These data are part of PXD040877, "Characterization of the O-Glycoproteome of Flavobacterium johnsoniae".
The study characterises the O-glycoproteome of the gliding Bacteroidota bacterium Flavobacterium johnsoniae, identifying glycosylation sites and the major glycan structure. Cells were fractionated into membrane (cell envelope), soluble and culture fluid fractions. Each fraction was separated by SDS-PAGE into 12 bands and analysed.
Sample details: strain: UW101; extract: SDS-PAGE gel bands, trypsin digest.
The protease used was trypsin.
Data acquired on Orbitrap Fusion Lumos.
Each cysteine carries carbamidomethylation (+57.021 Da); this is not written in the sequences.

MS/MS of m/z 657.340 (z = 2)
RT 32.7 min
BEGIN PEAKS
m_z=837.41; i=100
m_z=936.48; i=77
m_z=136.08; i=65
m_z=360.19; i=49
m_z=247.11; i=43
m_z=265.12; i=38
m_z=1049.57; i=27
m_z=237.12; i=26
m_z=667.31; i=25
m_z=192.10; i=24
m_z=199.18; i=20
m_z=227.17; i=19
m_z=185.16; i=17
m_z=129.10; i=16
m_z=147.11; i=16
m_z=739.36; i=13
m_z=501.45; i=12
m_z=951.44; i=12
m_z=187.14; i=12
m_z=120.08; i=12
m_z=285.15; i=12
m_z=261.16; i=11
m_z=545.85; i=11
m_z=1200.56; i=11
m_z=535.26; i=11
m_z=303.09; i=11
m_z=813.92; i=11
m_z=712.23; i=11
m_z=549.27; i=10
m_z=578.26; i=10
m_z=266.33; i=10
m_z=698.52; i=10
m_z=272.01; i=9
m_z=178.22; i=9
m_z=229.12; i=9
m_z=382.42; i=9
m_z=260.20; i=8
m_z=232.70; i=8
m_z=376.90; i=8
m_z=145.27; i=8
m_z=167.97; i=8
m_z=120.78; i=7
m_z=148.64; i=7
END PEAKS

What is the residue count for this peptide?
It contains 11 residues.

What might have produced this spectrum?
YTIVGLNEYNK - 99%

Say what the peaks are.
y(1)-H2O	129.10
Y immonium	136.08
y(1)	147.11
a(2)	237.12
b(2)-H2O	247.11
y(2)	261.16
b(2)	265.12
internal GLN	285.15
b(3)-H2O	360.19
y(5)	667.31
y(7)	837.41
y(8)	936.48
y(9)	1049.57